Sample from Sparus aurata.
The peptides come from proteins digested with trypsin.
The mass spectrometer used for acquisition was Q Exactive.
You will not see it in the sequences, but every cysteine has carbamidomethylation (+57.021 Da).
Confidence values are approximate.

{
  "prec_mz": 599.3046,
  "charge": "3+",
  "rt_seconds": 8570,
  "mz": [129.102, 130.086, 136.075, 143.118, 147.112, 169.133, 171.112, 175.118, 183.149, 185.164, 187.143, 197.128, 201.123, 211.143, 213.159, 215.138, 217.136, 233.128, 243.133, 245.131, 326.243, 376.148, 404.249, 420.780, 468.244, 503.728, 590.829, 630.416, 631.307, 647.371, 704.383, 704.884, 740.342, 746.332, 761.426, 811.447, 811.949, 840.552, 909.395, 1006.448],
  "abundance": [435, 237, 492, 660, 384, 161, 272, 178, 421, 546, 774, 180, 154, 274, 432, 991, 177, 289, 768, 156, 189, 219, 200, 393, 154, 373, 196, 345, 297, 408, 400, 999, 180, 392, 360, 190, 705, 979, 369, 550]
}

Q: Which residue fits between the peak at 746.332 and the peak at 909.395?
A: The residue mass of tyrosine (Y) is 163.063, which matches the gap of 163.063.

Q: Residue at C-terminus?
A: The residue is lysine (K).

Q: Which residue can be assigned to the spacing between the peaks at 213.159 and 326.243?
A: The residue matching the gap of 113.084 is leucine or isoleucine (L/I), residue mass 113.084.

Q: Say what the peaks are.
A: 129.10 (y1-18), 130.09 (y1-17), 136.08 (Imm-Y), 147.11 (y1), 185.16 (a2), 213.16 (b2), 326.24 (b3), 376.15 (int(PYD)), 468.24 (y4), 503.73 (y8^2+), 631.31 (y5), 746.33 (y6), 909.40 (y7), 1006.45 (y8)

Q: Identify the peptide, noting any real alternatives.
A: LVIMFSVPYDYGTYK (99%)

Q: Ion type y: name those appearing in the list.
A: y1, y4, y5, y6, y7 and y8.

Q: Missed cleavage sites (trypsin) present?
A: None.

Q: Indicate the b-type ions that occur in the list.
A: b2 and b3.

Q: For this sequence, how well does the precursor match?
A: The error is +1.0 ppm relative to the theoretical m/z of 599.3040.